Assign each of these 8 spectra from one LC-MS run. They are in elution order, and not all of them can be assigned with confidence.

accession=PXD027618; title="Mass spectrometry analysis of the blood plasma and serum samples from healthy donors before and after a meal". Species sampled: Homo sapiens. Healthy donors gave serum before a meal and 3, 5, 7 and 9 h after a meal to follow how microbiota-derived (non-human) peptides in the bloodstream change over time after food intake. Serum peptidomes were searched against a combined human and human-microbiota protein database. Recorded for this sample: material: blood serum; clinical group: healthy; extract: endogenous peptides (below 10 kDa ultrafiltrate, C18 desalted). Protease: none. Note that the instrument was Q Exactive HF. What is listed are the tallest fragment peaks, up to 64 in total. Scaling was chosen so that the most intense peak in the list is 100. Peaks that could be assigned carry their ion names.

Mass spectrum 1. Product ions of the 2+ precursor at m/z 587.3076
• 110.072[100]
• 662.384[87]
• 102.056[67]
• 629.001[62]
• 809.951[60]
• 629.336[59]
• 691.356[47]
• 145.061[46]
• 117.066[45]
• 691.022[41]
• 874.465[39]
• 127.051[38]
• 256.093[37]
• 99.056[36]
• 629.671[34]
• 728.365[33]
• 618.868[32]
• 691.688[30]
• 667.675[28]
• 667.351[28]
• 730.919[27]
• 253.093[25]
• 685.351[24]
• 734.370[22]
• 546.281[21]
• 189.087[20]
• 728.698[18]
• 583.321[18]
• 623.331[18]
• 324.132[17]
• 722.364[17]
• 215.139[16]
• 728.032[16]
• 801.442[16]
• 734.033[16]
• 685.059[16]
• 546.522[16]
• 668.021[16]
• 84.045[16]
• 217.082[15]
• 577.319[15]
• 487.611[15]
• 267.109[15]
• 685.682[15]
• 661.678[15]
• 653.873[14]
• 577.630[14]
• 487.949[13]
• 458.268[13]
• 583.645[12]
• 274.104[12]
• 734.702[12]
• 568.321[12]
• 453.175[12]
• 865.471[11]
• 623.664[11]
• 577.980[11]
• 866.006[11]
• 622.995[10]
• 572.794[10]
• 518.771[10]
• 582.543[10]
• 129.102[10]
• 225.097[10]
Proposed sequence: no reliable match

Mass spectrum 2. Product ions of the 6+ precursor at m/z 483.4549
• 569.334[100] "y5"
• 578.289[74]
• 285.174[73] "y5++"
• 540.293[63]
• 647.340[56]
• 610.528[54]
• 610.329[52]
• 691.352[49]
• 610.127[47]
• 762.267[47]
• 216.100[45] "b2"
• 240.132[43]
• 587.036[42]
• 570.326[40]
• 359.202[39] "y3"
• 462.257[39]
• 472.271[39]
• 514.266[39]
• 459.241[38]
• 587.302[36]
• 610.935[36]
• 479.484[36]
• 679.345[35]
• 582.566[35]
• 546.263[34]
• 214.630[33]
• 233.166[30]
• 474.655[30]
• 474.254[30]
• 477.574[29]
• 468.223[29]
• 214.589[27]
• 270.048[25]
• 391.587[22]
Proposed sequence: SQFLIKTRKKKKEKHTHHAPLSPR 60%

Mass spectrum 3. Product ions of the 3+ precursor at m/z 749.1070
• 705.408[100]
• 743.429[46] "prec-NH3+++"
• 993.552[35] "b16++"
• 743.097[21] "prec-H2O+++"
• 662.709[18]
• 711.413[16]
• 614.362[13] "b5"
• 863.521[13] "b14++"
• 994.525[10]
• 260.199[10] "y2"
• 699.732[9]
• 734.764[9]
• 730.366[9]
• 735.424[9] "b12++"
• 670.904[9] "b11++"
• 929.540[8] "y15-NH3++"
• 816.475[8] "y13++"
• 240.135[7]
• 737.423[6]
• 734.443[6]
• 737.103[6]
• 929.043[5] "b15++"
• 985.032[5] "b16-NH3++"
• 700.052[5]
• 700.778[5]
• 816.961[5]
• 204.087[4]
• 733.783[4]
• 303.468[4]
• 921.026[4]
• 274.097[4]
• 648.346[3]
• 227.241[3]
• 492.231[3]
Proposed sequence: TLRKDKTLLRDEKKMEKL 90%
Share of listed intensity explained: 43% | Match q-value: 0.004 | Source protein: Talin-1 (TLN1, Q9Y490) | Position in protein: 144-161 | Protein's organism: Homo sapiens

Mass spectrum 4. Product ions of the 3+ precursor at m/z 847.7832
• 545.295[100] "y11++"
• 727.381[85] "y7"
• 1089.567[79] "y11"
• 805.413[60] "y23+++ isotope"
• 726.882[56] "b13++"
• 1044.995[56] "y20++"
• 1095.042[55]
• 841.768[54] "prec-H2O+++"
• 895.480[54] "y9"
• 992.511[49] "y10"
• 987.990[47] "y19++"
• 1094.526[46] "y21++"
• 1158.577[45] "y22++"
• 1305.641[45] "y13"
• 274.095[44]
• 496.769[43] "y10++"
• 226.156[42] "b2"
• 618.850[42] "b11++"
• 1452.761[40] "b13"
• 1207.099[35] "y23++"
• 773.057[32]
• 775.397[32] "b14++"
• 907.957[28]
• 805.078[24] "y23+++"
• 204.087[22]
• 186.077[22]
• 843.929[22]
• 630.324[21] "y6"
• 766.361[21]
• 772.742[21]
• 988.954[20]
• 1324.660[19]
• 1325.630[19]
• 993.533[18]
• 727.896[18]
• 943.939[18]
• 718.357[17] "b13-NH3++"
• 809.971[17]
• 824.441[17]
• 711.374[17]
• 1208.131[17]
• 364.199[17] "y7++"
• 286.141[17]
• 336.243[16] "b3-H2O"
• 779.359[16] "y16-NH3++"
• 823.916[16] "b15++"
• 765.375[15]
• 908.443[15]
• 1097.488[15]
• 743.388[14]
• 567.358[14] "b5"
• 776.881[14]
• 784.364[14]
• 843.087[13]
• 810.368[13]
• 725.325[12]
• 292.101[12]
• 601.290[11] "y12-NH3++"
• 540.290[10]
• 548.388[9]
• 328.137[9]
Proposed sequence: KPKVNPFRPGDSEPPPAPGAQRAQ 90%
Share of listed intensity explained: 65% | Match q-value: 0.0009 | Source protein: Zyxin (ZYX, Q15942) | Position in protein: 33-56 | Protein's organism: Homo sapiens

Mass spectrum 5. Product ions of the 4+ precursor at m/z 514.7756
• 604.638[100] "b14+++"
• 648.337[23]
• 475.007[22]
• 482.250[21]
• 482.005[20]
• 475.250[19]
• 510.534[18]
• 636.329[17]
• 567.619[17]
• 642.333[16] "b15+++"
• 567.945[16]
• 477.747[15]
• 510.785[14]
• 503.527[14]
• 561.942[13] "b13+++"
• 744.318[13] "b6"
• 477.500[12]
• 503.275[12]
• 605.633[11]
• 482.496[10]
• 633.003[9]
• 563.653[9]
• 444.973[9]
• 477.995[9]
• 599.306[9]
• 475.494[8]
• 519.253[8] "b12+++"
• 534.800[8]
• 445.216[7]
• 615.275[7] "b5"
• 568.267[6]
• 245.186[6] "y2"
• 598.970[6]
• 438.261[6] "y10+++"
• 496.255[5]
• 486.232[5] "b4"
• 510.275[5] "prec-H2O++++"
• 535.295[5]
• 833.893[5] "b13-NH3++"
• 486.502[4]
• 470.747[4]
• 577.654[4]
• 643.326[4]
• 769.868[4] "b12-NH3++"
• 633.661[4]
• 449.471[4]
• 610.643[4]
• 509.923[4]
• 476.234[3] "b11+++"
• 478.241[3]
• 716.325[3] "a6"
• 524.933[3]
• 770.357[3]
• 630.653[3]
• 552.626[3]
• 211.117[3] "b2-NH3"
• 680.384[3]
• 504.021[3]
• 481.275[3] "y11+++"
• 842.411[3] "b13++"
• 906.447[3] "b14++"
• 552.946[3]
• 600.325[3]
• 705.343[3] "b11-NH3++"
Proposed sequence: AREEEEQRRIEEQKLL 99%
Share of listed intensity explained: 34% | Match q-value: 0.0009 | Source protein: Nexilin (NEXN, Q0ZGT2) | Position in protein: 523-538 | Protein's organism: Homo sapiens

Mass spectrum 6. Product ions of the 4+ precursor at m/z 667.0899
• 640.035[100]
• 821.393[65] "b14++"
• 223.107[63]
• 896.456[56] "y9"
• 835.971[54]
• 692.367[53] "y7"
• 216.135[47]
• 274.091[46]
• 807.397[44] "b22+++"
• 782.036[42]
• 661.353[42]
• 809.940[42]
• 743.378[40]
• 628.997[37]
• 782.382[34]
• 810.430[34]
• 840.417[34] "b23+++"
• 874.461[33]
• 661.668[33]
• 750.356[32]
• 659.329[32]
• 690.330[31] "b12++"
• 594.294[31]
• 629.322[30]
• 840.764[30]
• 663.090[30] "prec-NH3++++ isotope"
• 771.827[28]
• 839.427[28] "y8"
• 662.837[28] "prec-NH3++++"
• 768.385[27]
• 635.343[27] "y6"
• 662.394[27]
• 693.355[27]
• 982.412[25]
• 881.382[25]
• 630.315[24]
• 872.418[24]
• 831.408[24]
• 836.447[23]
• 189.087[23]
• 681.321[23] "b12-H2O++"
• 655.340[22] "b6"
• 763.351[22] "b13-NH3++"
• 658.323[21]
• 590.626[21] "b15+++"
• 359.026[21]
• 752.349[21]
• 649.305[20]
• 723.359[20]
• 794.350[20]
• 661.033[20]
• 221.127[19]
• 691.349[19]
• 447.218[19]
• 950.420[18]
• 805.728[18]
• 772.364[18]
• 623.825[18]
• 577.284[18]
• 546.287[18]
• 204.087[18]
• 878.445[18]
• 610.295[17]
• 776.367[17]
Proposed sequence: [Gln->pyro-Glu]-QGKTEKHESQKDYVKGFGGKFGVQ 90%
Share of listed intensity explained: 25% | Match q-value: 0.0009 | Source protein: Src substrate cortactin (CTTN, Q14247) | Position in protein: 216-239 | Protein's organism: Homo sapiens

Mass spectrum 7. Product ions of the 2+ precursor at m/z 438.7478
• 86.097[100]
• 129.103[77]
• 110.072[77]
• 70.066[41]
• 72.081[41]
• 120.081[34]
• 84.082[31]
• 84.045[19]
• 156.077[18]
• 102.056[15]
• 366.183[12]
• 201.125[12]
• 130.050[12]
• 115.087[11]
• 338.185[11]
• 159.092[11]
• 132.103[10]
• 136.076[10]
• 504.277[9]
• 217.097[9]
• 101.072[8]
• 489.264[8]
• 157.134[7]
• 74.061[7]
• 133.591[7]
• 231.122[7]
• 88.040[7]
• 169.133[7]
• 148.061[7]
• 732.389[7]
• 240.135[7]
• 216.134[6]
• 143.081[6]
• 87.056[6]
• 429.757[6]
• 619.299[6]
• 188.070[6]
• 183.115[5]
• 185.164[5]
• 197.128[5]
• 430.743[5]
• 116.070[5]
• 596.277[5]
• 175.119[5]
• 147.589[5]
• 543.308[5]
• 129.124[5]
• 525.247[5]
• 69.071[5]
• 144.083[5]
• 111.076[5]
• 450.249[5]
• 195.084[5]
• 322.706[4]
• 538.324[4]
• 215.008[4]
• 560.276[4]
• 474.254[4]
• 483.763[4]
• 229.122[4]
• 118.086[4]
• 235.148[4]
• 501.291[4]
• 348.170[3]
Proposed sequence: no reliable match

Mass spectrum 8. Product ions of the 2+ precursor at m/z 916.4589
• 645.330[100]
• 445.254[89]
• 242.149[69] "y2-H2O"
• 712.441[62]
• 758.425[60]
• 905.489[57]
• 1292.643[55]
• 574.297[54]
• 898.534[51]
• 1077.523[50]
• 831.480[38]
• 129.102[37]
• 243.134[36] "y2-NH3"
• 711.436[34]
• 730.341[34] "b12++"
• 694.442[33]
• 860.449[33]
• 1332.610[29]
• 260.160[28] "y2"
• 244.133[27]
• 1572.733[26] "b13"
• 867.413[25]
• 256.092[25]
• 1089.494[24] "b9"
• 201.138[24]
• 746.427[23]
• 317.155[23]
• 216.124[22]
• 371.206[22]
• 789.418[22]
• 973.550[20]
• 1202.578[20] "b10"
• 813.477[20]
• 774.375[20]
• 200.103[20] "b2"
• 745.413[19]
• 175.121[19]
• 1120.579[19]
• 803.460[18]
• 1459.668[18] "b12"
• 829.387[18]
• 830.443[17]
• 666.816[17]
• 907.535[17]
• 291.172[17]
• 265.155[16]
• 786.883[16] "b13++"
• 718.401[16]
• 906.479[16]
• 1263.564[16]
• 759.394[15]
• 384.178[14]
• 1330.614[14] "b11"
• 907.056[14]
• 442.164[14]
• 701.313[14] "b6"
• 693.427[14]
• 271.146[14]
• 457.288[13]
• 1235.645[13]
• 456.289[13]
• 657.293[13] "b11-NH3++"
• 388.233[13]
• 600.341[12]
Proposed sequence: AQKDEEKMEIQEIQL 90%
Share of listed intensity explained: 19% | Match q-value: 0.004 | Source protein: Tropomyosin alpha-1 chain (TPM1, P09493) | Position in protein: 134-148 | Protein's organism: Homo sapiens